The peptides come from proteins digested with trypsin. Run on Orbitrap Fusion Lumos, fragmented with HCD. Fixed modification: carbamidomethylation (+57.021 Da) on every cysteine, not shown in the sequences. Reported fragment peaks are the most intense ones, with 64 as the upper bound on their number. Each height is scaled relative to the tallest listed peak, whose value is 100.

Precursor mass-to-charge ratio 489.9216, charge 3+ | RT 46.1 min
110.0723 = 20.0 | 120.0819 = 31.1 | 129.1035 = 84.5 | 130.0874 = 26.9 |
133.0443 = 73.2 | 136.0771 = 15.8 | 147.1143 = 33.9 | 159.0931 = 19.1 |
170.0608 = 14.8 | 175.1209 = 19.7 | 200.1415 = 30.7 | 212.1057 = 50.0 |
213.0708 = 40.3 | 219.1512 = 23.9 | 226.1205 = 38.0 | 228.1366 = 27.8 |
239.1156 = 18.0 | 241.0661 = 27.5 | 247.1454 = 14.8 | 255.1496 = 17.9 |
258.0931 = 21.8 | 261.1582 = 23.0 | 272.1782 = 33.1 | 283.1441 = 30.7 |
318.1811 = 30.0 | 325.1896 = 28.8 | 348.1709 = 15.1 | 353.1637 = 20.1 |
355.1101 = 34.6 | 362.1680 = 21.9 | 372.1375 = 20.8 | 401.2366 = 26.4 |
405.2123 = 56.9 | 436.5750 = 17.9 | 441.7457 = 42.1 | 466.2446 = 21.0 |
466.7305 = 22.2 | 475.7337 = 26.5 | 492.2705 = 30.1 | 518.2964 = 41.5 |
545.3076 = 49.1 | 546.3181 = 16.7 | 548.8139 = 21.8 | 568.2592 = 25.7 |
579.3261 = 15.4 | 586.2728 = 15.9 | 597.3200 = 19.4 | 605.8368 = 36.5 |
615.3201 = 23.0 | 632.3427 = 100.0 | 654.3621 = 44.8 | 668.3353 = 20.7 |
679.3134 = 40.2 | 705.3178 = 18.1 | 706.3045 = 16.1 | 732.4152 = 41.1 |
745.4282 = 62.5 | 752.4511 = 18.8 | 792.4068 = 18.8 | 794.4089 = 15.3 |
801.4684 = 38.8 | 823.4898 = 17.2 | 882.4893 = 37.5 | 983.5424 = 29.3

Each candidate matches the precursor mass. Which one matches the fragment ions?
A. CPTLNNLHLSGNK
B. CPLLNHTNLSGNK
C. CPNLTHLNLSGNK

C (CPNLTHLNLSGNK).

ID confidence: 0.99
Peaks accounted for:
mz,ion
147.11,y1
261.16,y2
318.18,y3
405.21,y4
518.30,y5
632.34,y6
745.43,y7
882.49,y8
441.75,y8^2
983.54,y9
492.27,y9^2
548.81,y10^2
605.84,y11^2
654.36,y12^2
436.58,y12^3
258.09,b2
372.14,b3
586.27,b5
362.17,b6^2
475.73,b8^2
129.10,y1-H2O
130.09,y1-NH3
615.32,y6-NH3
597.32,y11-NH3^2
355.11,b3-NH3
568.26,b5-H2O
705.32,b6-H2O
706.30,b6-NH3
353.16,b6-H2O^2
466.73,b8-H2O^2
133.04,a1
200.14,int NL-CO
212.11,int PN
228.14,int NL
239.12,int TH
325.19,int PNL
466.24,int NLTH
110.07,Imm-H